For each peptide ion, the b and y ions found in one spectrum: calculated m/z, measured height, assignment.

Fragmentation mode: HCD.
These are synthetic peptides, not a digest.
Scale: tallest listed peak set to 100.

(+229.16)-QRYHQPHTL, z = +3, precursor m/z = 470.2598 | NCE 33
m=132.102 i=7 y1
m=233.150 i=31 y2
m=257.669 i=5 b2(2+)
m=370.208 i=4 y3
m=407.730 i=22 b4(2+)
m=467.261 i=4 y4
m=471.759 i=100 b5(2+)
m=520.285 i=23 b6(2+)
m=588.815 i=60 b7(2+)
m=677.393 i=2 b3
m=814.452 i=5 b4
m=942.511 i=6 b5

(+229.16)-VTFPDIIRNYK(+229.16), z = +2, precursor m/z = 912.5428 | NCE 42
m=329.239 i=100 b1
m=376.276 i=46 y1
m=430.286 i=83 b2
m=518.329 i=15 y6(2+)
m=539.339 i=22 y2
m=577.355 i=40 b3
m=653.382 i=35 y3
m=789.434 i=50 b5
m=902.518 i=15 b6
m=922.567 i=6 y5
m=1015.603 i=8 b7
m=1035.651 i=67 y6
m=1247.731 i=26 y8
m=1394.799 i=12 y9
m=1495.847 i=15 y10

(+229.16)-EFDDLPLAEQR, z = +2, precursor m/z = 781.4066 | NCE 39
m=175.119 i=29 y1
m=303.178 i=51 y2
m=359.213 i=31 b1
m=432.220 i=4 y3
m=503.257 i=5 y4
m=506.281 i=7 b2
m=616.341 i=2 y5
m=621.308 i=32 b3
m=713.394 i=23 y6
m=736.335 i=100 b4
m=826.478 i=73 y7
m=849.419 i=54 b5
m=941.505 i=25 y8
m=946.472 i=8 b6
m=1056.532 i=6 y9
m=1059.556 i=10 b7
m=1130.593 i=6 b8
m=1203.600 i=14 y10
m=1259.636 i=5 b9

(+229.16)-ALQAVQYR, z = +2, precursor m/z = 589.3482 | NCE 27
m=175.119 i=100 y1
m=301.207 i=92 b1
m=338.182 i=15 y2
m=414.291 i=55 b2
m=466.241 i=13 y3
m=542.350 i=50 b3
m=613.387 i=96 b4
m=636.346 i=31 y5
m=712.456 i=85 b5
m=764.405 i=32 y6
m=840.514 i=72 b6
m=877.489 i=45 y7